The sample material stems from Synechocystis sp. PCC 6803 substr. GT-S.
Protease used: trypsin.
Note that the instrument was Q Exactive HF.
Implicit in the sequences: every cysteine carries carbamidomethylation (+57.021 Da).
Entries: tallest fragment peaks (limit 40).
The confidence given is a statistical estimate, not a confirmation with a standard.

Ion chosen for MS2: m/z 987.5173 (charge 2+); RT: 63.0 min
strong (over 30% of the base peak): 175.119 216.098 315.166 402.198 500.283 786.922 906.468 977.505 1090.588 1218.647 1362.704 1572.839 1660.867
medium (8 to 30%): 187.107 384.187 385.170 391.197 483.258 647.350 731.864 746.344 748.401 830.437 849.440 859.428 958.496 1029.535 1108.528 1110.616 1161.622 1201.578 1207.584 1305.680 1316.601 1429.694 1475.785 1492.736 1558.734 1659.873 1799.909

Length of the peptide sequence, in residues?
20 residues long.

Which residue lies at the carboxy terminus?
R = arginine.

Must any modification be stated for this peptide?
No, none to report.

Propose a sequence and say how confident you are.
TNVSPLGSGALAGTTFPIDR
Reliability: confident

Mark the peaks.
1572.839 is y16, 786.922 is y16++, 500.283 is y4, 216.098 is b2, 977.505 is y9, 906.468 is y8, 1362.704 is y14, 1218.647 is y12, 315.166 is b3, 402.198 is b4, 175.119 is y1, 1090.588 is y10, 1660.867 is y17 isotope, 1305.680 is y13, 1659.873 is y17, 830.437 is y17++, 647.350 is y5, 1475.785 is y15, 384.187 is b4-H2O, 385.170 is b4-NH3, 748.401 is y6, 849.440 is y7, 1161.622 is y11, 1799.909 is b19, 483.258 is y4-NH3, 187.107 is int(VS)

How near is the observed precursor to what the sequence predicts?
The m/z should be 987.5182 in theory, so the error is -0.9 ppm.

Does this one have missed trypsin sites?
None present.